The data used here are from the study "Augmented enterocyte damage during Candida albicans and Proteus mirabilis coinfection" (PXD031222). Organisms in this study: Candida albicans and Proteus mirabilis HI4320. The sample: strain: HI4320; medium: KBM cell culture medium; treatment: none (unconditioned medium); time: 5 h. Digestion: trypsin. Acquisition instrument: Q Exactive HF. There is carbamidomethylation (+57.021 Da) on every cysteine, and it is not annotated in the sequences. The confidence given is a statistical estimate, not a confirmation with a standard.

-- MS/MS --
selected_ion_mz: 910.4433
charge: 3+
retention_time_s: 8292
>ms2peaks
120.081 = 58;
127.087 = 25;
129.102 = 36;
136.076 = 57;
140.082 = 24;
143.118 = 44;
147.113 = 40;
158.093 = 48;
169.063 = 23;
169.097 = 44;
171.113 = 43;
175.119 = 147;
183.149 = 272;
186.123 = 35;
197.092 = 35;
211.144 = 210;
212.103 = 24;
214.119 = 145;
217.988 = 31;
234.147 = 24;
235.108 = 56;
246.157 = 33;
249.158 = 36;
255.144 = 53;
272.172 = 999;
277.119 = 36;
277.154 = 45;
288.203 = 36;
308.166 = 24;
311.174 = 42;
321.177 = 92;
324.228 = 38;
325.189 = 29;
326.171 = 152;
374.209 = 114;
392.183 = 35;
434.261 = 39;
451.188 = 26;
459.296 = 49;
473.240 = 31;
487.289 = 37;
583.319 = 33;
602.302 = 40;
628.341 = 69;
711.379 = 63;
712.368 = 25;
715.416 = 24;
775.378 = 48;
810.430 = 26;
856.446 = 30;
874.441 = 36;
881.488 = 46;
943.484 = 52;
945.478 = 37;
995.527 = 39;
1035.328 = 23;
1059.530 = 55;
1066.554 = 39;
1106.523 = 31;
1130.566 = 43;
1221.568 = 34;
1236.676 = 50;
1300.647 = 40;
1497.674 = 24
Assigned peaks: 147.11 (y1 +K) | 234.15 (y2 +S) | 321.18 (y3 +S) | 434.26 (y4 +L) | 628.34 (y6 +GH) | 775.38 (y7 +M[+15.9949]) | 874.44 (y8 +V) | 945.48 (y9 +A) | 473.24 (y9^2+) | 1059.53 (y10 +N) | 1130.57 (y11 +A) | 1300.65 (y13 +GL) | 214.12 (b2 +VN) | 311.17 (b3 +P) | 129.10 (y1-H2O) | 277.15 (y5-H2O^2+) | 711.38 (y7-CH4SO) | 856.45 (y8-H2O) | 881.49 (y9-CH4SO) | 995.53 (y10-CH4SO) | 1236.68 (y13-CH4SO) | 197.09 (b2-NH3) | 186.12 (a2) | 325.19 (internal NPI) | 326.17 (internal PID) | 120.08 (F immonium)
Likeliest peptide: VNPIDFENSEGNLGLANAVM[+15.9949]GHLSSK
Est. probability: 0.99
Molecular formula: C116H185N33O41S
Explained intensity: 32%
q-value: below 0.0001
Protein: Adenylosuccinate lyase (purB, B4EVG0)
Protein positions: 302-327
Organism: Proteus mirabilis
Stretches of unproven order: V1-N2, I4-L13, G14-L15, G21-H22
Probably co-isolated: LPIYLDYSATTPVDPR, charge 2, m/z 910.97; its peaks: 175.12 (y1) | 211.14 (b2) | 272.17 (y2) | 324.23 (b3) | 487.29 (b4) | 583.32 (y5) | 943.48 (y9) | 1221.57 (y11)